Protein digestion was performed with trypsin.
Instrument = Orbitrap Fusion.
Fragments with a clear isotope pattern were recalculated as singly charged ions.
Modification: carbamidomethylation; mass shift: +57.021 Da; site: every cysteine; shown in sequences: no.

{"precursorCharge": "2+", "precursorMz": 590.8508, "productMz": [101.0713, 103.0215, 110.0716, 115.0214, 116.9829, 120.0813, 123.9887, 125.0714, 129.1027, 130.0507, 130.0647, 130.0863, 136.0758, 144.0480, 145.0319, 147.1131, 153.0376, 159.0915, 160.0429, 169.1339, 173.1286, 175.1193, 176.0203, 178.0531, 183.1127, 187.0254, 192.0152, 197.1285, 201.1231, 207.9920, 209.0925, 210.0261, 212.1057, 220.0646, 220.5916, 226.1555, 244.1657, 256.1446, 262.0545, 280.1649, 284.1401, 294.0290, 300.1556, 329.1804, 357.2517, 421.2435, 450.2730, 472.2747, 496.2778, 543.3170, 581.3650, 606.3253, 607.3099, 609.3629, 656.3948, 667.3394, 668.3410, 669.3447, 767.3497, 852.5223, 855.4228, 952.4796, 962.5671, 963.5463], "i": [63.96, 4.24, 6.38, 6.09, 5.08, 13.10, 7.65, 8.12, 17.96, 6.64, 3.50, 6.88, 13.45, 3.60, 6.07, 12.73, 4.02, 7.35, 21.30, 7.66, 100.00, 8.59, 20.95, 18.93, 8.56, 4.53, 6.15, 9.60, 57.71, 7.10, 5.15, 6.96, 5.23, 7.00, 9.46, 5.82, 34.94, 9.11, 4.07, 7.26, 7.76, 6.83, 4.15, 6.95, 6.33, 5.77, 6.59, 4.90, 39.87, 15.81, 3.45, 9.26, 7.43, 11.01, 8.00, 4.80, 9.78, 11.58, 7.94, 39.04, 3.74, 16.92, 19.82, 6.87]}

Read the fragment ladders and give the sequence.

From precursor m/z 590.8508 and charge 2+, the neutral mass comes to 1179.687 Da.

Reading from the C-terminal end, the y series starts at water plus a proton (19.018):
y1 147.1131: +128.0953 = K
y2 244.1657: +97.0526 = P
y3 357.2517: +113.0860 = L/I
y4 472.2747: +115.0230 = D
y5 543.3170: +71.0423 = A
y6 656.3948: +113.0778 = L/I
y8 852.5223: +196.1275 = a gap, perhaps P + V
From the end of the y ladder to the whole peptide (MH+): 328.17 = a gap (residues unknown)

b ladder, read from the N-terminal end, beginning with a proton (1.007):
b2 201.1231: +200.1158 = a gap, perhaps L/I + S, or T + V
b3 329.1804: +128.0573 = Q

Result: (200.1158 Da)Q(196.1275 Da)LADLPK, incomplete where a mass is shown. Read L as L or I.

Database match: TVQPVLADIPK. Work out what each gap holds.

200.1158 = TV (calculated 200.116)
196.1275 = PV (calculated 196.121)
Peptide mass: 1179.686 Da (calculated).

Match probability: 99%
Marked peaks: 101.0713 = immonium Q, 129.1027 = y1-H2O, 130.0863 = y1-NH3, 147.1131 = y1, 173.1286 = a2, 183.1127 = b2-H2O, 201.1231 = b2, 226.1555 = y2-H2O, 244.1657 = y2, 300.1556 = internal LAD, 329.1804 = b3, 357.2517 = y3, 472.2747 = y4, 496.2778 = internal PVLAD, 543.3170 = y5, 609.3629 = internal PVLADI, 656.3948 = y6, 852.5223 = y8, 962.5671 = y9-H2O, 963.5463 = y9-NH3